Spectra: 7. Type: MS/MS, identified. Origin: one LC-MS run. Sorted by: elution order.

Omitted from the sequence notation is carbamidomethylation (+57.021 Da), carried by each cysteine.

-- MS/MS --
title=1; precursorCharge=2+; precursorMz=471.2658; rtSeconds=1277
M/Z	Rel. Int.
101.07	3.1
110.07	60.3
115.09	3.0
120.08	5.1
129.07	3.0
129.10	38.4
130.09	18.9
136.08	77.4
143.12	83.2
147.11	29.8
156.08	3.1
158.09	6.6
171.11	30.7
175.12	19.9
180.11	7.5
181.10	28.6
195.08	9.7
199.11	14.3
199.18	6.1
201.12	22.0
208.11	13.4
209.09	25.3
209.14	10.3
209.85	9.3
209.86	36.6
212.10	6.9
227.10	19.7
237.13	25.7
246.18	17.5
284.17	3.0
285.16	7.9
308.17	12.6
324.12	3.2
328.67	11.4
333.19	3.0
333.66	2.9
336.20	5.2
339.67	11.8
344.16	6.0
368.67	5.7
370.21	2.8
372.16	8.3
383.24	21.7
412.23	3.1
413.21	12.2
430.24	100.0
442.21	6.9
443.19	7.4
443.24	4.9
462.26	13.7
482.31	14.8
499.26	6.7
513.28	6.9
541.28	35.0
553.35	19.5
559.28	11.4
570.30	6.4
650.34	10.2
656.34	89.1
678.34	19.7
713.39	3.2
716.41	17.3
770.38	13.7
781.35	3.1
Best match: QPYAVHVK (almost certain)
Mods: none; Formula: C44H68N12O11
What each peak is: 147.11 y1 | 246.18 y2 | 383.24 y3 | 482.31 y4 | 553.35 y5 | 716.41 y6 | 559.28 b5 | 129.10 y1-H2O | 130.09 y1-NH3 | 208.11 b2-H2O | 209.09 b2-NH3 | 372.16 b3-NH3 | 442.21 b4-H2O | 443.19 b4-NH3 | 541.28 b5-H2O | 678.34 b6-H2O | 339.67 b6-H2O++ | 101.07 a1 | 462.26 parent-H2O++ | 308.17 internal AVH | 336.20 internal VHV | 110.07 immonium H | 136.08 immonium Y
Another precursor seems to contribute: GLNPEPSAR (2+), giving 171.11 b2 | 175.12 y1 | 285.16 b3 | 333.19 y3 | 430.24 y4 | 656.34 y6 | 770.38 y7

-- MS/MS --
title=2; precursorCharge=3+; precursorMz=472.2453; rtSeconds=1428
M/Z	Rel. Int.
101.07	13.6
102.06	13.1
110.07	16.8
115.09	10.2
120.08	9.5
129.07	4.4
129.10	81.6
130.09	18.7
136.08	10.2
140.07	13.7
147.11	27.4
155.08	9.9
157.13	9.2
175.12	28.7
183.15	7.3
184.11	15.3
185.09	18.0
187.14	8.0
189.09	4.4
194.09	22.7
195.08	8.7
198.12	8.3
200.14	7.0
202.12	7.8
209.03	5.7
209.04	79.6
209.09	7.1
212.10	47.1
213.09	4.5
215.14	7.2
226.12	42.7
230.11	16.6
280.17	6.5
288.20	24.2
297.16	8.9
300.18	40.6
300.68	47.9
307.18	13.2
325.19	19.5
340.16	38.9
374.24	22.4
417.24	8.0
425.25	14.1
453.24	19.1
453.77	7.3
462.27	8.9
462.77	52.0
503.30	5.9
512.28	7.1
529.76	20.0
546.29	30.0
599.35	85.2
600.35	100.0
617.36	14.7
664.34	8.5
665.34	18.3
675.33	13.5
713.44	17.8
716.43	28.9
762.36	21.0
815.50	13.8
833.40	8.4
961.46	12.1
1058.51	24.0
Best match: IDKPGAASEEELR (highly likely)
Mods: none; Formula: C59H99N17O23; Species: Macrostomum lignano
What each peak is: 175.12 y1 | 288.20 y2 | 417.24 y3 | 546.29 y4 | 675.33 y5 | 762.36 y6 | 833.40 y7 | 961.46 y9 | 1058.51 y10 | 529.76 y10++ | 102.06 immonium E

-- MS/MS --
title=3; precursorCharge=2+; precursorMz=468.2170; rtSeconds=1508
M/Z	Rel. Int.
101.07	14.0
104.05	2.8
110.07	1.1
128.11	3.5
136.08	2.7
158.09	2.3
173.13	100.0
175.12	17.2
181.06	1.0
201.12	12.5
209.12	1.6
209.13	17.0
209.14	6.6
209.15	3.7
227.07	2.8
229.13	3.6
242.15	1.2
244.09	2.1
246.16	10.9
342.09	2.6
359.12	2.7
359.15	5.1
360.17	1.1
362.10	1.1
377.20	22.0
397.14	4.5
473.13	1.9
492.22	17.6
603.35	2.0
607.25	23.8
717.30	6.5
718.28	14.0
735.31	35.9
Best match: SLQDDMAR (almost certain)
Mods: none; Formula: C36H62N12O15S
What each peak is: 175.12 y1 | 246.16 y2 | 377.20 y3 | 492.22 y4 | 607.25 y5 | 735.31 y6 | 201.12 b2 | 158.09 y1-NH3 | 229.13 y2-NH3 | 360.17 y3-NH3 | 717.30 y6-H2O | 718.28 y6-NH3 | 359.15 y6-H2O++ | 173.13 a2 | 242.15 internal LQ | 244.09 internal QD | 359.12 internal QDD | 362.10 internal DDM | 101.07 immonium Q | 104.05 immonium M

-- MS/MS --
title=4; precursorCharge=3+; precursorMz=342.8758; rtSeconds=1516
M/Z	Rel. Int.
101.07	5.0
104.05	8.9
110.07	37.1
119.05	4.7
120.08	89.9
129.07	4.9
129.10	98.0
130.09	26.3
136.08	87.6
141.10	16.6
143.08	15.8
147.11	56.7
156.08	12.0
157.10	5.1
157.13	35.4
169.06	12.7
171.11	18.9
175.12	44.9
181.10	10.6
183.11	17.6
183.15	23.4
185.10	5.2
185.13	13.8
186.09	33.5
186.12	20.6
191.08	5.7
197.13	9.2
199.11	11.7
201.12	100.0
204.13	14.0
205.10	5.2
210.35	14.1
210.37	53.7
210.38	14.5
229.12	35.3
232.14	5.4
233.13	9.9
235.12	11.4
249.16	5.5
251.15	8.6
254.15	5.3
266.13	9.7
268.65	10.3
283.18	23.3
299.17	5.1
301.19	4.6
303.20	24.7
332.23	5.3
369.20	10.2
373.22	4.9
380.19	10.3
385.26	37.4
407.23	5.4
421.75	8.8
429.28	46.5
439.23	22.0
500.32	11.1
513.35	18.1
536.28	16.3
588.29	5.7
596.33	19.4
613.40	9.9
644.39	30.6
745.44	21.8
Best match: LAPTMKPIR (almost certain)
Mods: none; Formula: C46H83N13O11S
What each peak is: 175.12 y1 | 385.26 y3 | 513.35 y4 | 644.39 y5 | 745.44 y6 | 373.22 y6++ | 421.75 y7++ | 185.13 b2 | 157.13 a2 | 104.05 immonium M

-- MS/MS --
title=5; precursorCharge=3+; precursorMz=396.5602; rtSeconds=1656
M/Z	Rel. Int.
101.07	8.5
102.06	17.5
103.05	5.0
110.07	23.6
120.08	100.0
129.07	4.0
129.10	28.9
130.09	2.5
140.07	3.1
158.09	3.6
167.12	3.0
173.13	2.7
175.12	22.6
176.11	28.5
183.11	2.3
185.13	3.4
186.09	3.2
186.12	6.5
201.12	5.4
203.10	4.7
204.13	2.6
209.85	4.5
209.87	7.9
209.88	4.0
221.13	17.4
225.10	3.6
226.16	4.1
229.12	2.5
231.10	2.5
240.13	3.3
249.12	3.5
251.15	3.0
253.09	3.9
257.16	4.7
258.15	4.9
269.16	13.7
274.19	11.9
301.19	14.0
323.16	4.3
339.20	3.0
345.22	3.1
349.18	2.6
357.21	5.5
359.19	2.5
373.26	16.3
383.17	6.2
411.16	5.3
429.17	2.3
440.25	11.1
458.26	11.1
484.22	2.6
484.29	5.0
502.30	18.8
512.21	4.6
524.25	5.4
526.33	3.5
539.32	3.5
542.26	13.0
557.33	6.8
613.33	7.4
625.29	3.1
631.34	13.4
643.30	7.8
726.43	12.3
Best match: KEVTVEEVVR (almost certain)
Mods: none; Formula: C51H90N14O18
What each peak is: 175.12 y1 | 274.19 y2 | 373.26 y3 | 502.30 y4 | 631.34 y5 | 258.15 b2 | 357.21 b3 | 458.26 b4 | 557.33 b5 | 158.09 y1-NH3 | 257.16 y2-NH3 | 484.29 y4-H2O | 613.33 y5-H2O | 240.13 b2-H2O | 339.20 b3-H2O | 440.25 b4-H2O | 539.32 b5-H2O | 102.06 immonium E

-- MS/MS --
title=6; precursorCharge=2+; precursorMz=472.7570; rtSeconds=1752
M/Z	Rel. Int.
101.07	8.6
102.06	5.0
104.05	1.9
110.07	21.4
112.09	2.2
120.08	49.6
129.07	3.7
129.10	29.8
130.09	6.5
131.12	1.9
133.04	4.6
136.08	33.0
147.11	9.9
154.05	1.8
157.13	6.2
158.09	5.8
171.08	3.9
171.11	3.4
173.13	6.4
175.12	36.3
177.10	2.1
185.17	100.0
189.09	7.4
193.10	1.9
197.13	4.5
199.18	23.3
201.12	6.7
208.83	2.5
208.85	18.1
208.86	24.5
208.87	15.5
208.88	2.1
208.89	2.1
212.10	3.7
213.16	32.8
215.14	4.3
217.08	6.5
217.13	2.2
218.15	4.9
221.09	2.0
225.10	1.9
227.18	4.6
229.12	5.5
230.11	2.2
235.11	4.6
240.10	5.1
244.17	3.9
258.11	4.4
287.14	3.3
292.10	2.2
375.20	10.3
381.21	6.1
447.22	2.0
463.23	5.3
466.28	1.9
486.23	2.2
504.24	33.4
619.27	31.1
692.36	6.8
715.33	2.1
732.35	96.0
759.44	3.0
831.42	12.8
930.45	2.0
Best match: LVLDEAER (almost certain)
Mods: none; Formula: C40H69N11O15
What each peak is: 175.12 y1 | 375.20 y3 | 504.24 y4 | 619.27 y5 | 732.35 y6 | 831.42 y7 | 213.16 b2 | 158.09 y1-NH3 | 287.14 y2-NH3 | 486.23 y4-H2O | 715.33 y6-NH3 | 185.17 a2 | 201.12 internal LD-CO | 229.12 internal LD | 102.06 immonium E | 112.09 immonium R-NH3

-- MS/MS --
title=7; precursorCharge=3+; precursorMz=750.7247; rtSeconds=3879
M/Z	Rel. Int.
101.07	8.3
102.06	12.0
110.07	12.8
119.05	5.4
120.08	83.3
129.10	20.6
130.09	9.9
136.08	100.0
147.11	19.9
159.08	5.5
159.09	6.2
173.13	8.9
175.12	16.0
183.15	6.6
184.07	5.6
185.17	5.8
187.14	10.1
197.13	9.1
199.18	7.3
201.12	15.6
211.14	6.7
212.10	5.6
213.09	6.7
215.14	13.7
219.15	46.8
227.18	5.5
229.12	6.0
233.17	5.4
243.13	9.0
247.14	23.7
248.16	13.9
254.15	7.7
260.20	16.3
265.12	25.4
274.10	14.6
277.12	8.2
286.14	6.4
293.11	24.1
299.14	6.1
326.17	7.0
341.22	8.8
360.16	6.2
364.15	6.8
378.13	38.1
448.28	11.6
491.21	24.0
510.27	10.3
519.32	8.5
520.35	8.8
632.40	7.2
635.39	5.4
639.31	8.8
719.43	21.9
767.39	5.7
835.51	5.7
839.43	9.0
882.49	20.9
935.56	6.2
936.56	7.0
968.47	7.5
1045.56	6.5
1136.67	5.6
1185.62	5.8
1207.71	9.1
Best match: VFETLTGDLAGTYYSLASLTK (highly likely)
Mods: none; Formula: C103H160N22O34
What each peak is: 147.11 y1 | 248.16 y2 | 448.28 y4 | 519.32 y5 | 632.40 y6 | 719.43 y7 | 882.49 y8 | 1045.56 y9 | 247.14 b2 | 129.10 y1-H2O | 130.09 y1-NH3 | 1185.62 y11-H2O | 219.15 a2 | 159.08 internal TG | 173.13 internal SL-CO | 187.14 internal TL-CO | 197.13 internal TL-H2O | 201.12 internal SL | 215.14 internal TL | 229.12 internal DL | 265.12 internal TY | 274.10 internal TGD | 277.12 internal FE | 286.14 internal GDL | 102.06 immonium E | 120.08 immonium F | 136.08 immonium Y

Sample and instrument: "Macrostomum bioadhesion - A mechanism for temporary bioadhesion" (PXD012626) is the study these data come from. Organism of origin: Macrostomum lignano. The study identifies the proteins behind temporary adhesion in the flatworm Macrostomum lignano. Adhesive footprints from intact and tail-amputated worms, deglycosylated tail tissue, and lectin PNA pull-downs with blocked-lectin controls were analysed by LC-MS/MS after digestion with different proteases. Sample conditions: strain: DV1; material: tail tissue; extract: deglycosylated. Digestion enzyme: trypsin. Precursors were fragmented using HCD; instrument: Q Exactive.